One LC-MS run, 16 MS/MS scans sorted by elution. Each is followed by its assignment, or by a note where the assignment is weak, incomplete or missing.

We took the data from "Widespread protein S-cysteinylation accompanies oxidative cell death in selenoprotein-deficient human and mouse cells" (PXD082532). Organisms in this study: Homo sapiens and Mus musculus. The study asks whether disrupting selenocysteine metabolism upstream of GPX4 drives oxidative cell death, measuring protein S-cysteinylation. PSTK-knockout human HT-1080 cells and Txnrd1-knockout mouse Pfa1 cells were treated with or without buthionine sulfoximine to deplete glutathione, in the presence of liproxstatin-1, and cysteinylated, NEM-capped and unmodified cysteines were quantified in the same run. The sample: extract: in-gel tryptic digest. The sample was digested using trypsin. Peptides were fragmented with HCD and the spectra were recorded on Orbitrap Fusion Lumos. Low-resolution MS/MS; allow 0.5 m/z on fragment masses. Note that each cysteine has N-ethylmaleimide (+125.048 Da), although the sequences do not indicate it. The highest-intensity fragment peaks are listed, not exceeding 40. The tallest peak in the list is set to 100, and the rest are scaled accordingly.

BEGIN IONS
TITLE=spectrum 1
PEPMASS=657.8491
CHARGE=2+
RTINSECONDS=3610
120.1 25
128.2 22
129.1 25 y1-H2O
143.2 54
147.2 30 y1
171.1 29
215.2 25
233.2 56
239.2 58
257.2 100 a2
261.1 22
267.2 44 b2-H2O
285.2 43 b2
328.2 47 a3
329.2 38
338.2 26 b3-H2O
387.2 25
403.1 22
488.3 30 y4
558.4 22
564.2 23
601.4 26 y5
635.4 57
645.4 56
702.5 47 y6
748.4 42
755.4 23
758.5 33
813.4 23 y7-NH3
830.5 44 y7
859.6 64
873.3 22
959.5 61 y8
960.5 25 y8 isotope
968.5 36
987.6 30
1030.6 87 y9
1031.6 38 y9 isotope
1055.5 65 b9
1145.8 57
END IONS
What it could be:
1. (ac)-ELAEQTLNNIK, probability 0.25
2. another sequence or form, probability 0.75

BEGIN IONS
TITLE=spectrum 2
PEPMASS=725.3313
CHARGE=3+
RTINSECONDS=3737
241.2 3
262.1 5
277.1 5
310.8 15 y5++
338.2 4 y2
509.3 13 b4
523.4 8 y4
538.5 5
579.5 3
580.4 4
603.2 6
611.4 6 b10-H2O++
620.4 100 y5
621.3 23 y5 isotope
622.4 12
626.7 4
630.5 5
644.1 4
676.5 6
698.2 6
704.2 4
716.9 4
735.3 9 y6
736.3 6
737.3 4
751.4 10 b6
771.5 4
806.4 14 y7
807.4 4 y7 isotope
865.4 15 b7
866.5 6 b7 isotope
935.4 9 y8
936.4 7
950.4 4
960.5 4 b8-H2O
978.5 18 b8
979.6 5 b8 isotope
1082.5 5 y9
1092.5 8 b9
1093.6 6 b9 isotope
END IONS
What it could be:
1. (ac)-SELHIENLNM(ox)EADPGQYR, probability 0.85
2. another sequence or form, probability 0.15
Elemental formula: C91H140N26O34S; Monoisotopic mass: 2172.9746 Da; Bond coverage: 11 of 17; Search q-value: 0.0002; Organism: Homo sapiens

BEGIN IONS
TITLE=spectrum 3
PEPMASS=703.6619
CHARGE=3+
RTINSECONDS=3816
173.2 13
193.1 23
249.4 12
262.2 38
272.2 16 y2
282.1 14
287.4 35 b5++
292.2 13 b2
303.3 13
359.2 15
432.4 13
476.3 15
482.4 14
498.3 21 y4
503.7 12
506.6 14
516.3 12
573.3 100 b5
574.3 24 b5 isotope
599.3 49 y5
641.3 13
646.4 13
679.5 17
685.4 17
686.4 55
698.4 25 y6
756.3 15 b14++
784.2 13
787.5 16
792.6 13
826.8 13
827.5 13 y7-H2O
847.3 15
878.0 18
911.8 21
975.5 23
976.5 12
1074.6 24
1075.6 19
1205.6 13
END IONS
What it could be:
1. YQPLASTASDN(deam)DFVTPEPR, probability 0.65
2. another sequence or form, probability 0.35

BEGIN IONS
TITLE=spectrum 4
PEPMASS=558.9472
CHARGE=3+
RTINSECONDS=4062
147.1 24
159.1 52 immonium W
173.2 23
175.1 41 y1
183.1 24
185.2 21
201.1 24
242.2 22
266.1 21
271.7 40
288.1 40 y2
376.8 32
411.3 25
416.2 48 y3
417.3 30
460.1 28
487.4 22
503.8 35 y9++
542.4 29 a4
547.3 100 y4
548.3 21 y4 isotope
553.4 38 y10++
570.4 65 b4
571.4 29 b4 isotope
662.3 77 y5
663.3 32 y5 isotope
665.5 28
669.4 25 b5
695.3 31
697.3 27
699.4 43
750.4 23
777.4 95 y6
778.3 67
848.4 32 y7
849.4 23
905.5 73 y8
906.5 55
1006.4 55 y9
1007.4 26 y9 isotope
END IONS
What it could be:
1. (ac)-KNWVVTGADDMQIR, probability 0.80
2. another sequence or form, probability 0.20

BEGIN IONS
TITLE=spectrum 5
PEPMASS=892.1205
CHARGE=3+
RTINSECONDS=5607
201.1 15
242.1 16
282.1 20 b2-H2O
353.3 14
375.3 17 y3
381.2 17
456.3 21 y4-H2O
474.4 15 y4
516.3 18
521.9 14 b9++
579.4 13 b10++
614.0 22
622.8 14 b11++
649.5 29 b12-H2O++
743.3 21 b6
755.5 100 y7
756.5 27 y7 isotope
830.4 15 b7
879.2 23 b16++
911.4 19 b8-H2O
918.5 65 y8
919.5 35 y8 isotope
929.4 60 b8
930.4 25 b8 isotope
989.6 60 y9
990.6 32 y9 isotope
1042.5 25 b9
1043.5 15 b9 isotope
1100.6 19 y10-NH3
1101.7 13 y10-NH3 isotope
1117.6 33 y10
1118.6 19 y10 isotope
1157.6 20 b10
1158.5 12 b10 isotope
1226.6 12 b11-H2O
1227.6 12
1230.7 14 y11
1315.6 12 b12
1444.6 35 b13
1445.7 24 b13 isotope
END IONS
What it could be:
1. (ac)-KEEENASVIDSAELQAYPALVVEK, probability 0.55
2. another sequence or form, probability 0.45

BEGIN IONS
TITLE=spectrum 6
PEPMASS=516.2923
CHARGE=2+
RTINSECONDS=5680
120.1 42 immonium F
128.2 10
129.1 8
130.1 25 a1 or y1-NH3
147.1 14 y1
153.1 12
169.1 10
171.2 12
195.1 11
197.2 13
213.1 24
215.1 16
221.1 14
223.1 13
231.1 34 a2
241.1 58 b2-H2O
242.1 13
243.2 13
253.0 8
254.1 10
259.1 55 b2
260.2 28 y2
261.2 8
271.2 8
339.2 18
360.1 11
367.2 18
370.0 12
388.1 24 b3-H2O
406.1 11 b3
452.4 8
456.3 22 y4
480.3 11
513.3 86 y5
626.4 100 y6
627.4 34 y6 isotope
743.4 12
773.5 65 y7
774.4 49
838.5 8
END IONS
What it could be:
1. (ac)-DTFLGPVLK, probability 0.85
2. another sequence or form, probability 0.15
Elemental formula: C49H78N10O14; Monoisotopic mass: 1030.5699 Da; Bond coverage: 6 of 8; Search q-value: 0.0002; Organism: Homo sapiens

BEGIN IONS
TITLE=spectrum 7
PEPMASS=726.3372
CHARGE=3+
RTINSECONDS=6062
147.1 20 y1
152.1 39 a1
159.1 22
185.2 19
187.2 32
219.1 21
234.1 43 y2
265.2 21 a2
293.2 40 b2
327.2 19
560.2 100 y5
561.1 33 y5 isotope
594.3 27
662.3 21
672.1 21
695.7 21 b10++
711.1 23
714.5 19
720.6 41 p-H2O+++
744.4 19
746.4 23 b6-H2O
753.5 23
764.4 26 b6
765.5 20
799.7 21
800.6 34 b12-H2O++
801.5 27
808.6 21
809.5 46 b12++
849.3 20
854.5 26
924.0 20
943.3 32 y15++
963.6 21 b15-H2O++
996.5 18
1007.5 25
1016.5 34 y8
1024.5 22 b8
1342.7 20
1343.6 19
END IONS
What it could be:
1. (ac)-HLNEIDLFHCIDPNDSK, probability 0.45
2. another sequence or form, probability 0.55

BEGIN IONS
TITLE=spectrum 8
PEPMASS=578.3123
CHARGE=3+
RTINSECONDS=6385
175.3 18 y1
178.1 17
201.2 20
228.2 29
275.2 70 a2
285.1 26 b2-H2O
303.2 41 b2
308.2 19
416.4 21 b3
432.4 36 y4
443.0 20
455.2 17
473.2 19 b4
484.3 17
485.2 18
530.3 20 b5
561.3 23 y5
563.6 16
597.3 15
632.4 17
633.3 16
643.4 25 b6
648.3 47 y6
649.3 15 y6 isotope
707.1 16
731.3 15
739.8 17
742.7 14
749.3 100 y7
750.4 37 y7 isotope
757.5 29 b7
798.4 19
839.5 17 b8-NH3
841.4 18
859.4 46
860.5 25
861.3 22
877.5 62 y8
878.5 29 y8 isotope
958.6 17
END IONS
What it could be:
1. (ac)-LFIGGLNVQTSESGLR, probability 0.90
Elemental formula: C76H125N21O25; Monoisotopic mass: 1731.9155 Da; Bond coverage: 12 of 15; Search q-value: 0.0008

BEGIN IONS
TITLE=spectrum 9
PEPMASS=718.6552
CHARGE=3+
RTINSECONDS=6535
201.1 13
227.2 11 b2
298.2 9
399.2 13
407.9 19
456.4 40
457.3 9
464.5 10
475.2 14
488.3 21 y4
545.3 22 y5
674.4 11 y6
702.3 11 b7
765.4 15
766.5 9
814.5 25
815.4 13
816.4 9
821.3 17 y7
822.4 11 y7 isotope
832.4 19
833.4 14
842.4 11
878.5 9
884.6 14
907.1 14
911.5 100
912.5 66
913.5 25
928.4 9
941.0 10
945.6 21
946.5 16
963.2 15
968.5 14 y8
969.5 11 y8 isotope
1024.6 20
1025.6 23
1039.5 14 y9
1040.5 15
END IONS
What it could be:
1. (ac)-LATGSDDNCAAFFEGPPFK, probability 0.80
2. another sequence or form, probability 0.20

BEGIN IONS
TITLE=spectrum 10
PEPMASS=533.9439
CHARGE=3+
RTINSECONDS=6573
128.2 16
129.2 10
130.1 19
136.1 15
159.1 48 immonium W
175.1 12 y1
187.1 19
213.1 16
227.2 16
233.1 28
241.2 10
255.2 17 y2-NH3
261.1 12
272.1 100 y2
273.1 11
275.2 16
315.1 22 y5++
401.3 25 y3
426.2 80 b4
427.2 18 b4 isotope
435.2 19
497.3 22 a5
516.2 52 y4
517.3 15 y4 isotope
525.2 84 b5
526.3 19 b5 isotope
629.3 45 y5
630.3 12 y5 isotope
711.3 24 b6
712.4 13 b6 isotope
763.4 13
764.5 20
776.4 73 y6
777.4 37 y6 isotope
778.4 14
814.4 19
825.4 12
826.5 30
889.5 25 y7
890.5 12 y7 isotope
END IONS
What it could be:
1. (+26)-VGDQVWLFIDEPR, probability 0.85
2. another sequence or form, probability 0.15
Monoisotopic mass: 1598.8093 Da; Bond coverage: 9 of 12; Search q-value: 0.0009; Organism: Homo sapiens

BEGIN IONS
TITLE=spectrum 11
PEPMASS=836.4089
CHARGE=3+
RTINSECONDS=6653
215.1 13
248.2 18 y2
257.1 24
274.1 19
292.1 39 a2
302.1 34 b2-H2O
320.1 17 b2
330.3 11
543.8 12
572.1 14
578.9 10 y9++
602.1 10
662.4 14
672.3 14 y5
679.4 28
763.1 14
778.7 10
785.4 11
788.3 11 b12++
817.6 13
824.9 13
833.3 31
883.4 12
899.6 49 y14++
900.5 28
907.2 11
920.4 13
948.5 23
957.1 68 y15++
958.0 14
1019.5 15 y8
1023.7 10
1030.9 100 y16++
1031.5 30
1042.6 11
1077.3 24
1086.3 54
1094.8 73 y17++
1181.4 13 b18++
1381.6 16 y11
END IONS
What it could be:
1. (ac)-NYQFDFLRPQHSLFNYFTK, probability 0.70
2. another sequence or form, probability 0.30

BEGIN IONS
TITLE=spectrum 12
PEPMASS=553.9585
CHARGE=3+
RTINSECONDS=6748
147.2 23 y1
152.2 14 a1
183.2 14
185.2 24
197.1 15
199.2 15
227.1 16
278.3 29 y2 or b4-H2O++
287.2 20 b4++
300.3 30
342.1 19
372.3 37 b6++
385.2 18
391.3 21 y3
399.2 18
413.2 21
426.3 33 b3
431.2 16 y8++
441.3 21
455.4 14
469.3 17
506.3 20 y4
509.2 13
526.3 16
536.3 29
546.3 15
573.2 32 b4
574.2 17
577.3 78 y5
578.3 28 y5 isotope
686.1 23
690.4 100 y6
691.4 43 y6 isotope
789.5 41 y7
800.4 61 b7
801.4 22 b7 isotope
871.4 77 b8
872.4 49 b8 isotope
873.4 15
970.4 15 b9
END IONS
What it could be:
1. (ac)-HM(ox)VFLGGAVLADIMK, probability 0.85
2. another sequence or form, probability 0.15
Elemental formula: C75H122N18O20S2; Monoisotopic mass: 1658.8524 Da; Bond coverage: 10 of 14; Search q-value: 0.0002; Organism: Homo sapiens

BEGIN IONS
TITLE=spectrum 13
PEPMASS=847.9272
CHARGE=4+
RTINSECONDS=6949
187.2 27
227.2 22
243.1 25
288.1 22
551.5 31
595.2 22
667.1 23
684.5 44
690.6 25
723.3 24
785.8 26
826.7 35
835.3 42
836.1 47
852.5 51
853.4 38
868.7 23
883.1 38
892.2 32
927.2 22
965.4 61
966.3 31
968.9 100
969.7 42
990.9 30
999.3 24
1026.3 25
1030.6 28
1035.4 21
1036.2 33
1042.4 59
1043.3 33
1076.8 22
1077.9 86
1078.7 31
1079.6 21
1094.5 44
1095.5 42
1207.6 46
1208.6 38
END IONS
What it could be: no peptide assigned

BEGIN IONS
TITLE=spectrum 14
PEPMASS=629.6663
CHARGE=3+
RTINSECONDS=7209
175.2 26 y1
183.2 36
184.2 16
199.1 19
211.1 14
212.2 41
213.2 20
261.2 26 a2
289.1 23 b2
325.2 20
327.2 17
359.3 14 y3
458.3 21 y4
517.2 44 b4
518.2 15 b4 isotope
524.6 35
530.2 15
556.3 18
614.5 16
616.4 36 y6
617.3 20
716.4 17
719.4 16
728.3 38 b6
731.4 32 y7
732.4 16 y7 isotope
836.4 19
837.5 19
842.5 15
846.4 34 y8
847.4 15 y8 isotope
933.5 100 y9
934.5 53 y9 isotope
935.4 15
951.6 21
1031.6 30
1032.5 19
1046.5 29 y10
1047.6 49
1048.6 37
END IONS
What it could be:
1. (ac)-VFLDPNILSDDGTVALR, probability 0.90
Elemental formula: C84H135N21O28; Monoisotopic mass: 1885.9785 Da; Bond coverage: 11 of 16; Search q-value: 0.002; Organism: Homo sapiens

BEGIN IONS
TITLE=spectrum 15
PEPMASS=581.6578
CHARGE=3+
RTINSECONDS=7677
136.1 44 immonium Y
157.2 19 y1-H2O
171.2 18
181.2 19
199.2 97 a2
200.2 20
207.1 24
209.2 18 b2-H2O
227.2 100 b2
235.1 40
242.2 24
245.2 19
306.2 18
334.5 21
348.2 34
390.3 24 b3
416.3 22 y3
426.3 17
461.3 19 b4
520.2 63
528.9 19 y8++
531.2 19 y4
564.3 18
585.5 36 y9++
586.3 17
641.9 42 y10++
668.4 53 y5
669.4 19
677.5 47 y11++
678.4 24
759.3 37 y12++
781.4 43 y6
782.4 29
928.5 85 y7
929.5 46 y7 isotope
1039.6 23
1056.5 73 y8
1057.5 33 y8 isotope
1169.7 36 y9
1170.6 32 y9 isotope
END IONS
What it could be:
1. (ac)-LAYAIIQFLHDQLR, probability 0.65
2. another sequence or form, probability 0.35

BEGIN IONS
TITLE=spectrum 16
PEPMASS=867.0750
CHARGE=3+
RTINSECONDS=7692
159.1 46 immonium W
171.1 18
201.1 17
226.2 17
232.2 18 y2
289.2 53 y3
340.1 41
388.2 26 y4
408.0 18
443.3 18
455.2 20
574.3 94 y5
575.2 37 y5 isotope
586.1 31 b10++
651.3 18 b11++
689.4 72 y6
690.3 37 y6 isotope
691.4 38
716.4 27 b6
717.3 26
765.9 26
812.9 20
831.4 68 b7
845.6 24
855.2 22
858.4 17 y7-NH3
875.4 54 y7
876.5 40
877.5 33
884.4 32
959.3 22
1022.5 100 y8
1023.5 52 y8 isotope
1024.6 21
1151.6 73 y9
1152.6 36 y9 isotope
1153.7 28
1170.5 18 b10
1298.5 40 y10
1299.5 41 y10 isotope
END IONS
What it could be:
1. (ac)-VKEFGIDPQNMFEFWDWVGGR, probability 0.30
2. another sequence or form, probability 0.70